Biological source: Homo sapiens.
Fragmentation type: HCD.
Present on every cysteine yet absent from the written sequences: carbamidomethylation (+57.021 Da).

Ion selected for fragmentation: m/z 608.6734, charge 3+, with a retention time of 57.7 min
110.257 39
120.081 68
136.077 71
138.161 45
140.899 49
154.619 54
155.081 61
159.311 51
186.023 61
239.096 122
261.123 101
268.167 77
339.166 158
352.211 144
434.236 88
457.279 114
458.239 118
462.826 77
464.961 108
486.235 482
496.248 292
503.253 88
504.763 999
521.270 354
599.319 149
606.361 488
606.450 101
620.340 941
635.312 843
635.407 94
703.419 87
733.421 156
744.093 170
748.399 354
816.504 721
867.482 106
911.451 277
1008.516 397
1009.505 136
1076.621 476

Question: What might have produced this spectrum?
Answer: GPLPQLPLPYINSSATR
Confidence: 0.99

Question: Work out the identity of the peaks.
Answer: 136.077 imm(Y), 155.081 b2+, 261.123 PY internal, 268.167 b3+, 434.236 y4+, 496.248 y9-NH3++, 503.253 y5-H2O+, 504.763 y9++, 521.270 y5+, 606.361 b6+, 635.312 y6+, 703.419 b7+, 748.399 y7+, 816.504 b8+, 911.451 y8+, 1008.516 y9+, 1076.621 b10+

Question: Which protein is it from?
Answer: Trafficking protein particle complex subunit 8 (TRAPPC8, Q9Y2L5), residues 660 to 676.

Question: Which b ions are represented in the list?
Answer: b2, b3, b6, b7, b8 and b10.